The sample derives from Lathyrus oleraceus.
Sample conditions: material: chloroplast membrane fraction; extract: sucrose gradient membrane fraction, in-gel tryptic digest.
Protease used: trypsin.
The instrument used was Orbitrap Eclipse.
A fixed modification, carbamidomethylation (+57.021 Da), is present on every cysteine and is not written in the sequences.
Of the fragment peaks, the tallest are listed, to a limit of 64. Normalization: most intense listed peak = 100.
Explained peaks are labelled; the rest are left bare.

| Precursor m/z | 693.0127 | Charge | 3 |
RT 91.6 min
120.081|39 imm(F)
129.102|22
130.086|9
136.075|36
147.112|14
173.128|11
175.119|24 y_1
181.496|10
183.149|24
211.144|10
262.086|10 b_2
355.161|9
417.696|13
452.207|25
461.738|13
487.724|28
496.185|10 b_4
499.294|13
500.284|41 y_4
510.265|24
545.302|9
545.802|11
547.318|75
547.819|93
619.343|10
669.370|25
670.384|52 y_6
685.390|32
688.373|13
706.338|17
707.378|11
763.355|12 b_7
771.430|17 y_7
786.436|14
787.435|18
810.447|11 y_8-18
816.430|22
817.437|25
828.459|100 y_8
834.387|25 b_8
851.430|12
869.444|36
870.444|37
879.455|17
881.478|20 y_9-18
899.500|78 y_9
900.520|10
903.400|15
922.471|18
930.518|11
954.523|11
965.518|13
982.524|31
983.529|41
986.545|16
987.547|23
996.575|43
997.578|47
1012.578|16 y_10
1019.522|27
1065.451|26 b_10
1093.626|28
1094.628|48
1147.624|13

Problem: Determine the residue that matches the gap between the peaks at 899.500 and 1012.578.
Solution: They sit 113.078 apart, and that matches leucine or isoleucine (L/I) (residue mass 113.084).

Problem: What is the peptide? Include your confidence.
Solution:
- M(ox)NFSPLGACALAGTGLPIDR (0.99)
Probably co-isolated: KFETLSYLPPLTPEQLAK, charge 3, m/z 692.39; its peaks: 147.11 -> y_1 | 619.34 -> b_5 | 685.39 -> y_6 | 786.44 -> y_7 | 869.44 -> b_7 | 982.52 -> b_8 | 996.58 -> y_9 | 1093.63 -> y_10